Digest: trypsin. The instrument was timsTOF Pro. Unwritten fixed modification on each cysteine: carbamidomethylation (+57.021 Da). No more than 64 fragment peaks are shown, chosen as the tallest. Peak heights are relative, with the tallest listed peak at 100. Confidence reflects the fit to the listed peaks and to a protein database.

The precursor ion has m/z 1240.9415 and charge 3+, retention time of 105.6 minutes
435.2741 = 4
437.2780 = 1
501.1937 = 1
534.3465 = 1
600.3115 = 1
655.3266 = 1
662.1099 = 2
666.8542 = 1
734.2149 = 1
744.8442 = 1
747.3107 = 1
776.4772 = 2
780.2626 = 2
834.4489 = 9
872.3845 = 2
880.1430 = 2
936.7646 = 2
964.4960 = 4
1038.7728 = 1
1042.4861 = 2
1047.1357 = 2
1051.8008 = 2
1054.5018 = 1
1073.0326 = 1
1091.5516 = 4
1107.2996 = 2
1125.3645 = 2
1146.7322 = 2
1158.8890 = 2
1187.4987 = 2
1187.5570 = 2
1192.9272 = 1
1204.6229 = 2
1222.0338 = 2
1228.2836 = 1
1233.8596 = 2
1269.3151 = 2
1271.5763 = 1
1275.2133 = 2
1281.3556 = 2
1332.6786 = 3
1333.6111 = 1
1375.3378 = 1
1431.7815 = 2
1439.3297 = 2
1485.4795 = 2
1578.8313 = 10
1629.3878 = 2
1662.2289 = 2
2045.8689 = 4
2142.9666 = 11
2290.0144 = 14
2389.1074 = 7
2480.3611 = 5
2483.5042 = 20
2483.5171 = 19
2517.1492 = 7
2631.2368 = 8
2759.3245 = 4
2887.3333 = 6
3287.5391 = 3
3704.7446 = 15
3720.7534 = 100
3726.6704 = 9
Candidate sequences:
  VVTAYDHQTLNDGADNGSNAVFVQLQEGDQVFIR (0.60)
Identified fragments:
y3: 435.2741
y4: 534.3465
y11^2: 666.8542
y7: 834.4489
y9: 1091.5516
y10: 1204.6229
y11: 1332.6786
y12: 1431.7815
y13: 1578.8313
b21: 2142.9666
b22: 2290.0144
b23: 2389.1074
b24: 2517.1492
b27: 2887.3333